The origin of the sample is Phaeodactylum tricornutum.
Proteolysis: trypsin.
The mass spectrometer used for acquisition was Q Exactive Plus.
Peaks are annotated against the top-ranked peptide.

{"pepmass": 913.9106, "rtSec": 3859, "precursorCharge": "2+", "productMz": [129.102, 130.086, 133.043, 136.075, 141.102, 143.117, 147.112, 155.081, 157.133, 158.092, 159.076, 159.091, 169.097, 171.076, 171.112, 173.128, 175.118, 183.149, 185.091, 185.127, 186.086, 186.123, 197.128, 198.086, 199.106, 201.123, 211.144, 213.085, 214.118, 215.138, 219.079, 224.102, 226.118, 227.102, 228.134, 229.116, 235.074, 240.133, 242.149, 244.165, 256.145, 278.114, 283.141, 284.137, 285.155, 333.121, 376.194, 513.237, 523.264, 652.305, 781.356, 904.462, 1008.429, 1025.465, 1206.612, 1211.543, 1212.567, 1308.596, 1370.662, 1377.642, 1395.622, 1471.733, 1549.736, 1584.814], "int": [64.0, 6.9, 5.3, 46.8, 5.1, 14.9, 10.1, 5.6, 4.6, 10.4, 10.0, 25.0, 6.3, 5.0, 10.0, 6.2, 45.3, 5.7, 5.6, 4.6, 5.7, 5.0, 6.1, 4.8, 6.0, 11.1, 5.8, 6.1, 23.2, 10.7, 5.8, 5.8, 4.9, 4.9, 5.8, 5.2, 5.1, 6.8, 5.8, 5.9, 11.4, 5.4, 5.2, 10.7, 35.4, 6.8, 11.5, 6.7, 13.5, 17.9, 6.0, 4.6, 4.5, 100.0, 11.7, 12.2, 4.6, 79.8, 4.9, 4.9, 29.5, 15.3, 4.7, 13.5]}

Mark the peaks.
158.092: y1-NH3
159.091: immonium W
175.118: y1
185.091: internal SP
186.086: internal NA
186.123: a2
214.118: b2
219.079: internal AM(ox)
235.074: internal M(ox)S
256.145: internal PW-CO
284.137: internal PW
285.155: b3
333.121: internal NAM(ox)
376.194: y4
513.237: y9(2+)
523.264: y5
652.305: y6
1025.465: y9
1211.543: y10
1308.596: y11
1395.622: y12

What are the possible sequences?
VNAM(ox)SPWPFEEFGSGR, 99%

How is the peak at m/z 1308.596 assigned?
The signal at m/z 1308.596 is annotated y11: the last 11 residues (PWPFEEFGSGR), charge 1+.

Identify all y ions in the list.
y1, y4, y5, y6, y9, y10, y11 and y12.